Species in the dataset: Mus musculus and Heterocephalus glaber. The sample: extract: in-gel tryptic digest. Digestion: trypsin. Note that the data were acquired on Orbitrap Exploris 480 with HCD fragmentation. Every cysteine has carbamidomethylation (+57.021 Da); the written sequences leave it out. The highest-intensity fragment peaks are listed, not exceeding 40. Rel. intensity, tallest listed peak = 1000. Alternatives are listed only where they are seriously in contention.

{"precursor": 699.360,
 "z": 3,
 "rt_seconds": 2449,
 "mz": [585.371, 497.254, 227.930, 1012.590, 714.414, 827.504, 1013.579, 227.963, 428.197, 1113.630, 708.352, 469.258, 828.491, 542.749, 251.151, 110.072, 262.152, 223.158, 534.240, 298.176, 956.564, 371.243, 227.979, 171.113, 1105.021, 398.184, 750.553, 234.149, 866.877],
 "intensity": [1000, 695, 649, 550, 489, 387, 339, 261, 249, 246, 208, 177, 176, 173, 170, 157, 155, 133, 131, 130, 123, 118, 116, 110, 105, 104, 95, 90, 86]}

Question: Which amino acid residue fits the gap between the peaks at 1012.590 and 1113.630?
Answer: The spacing comes out at 101.040. That corresponds to threonine (T), residue mass 101.048.

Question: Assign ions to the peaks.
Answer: 110.07 (imm H), 223.16 (a2), 251.15 (b2), 262.15 (y2), 398.18 (b3), 428.20 (b7^2), 469.26 (a4), 497.25 (b4), 534.24 (b9-NH3^2), 542.75 (b9^2), 585.37 (y5), 708.35 (b6), 714.41 (y6), 827.50 (y7), 1012.59 (y9), 1113.63 (y10)

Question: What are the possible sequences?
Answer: HLM(+15.99)VPNM(+15.99)QTGQLEPLLSR 99%

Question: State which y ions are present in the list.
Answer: y2, y5, y6, y7, y9 and y10.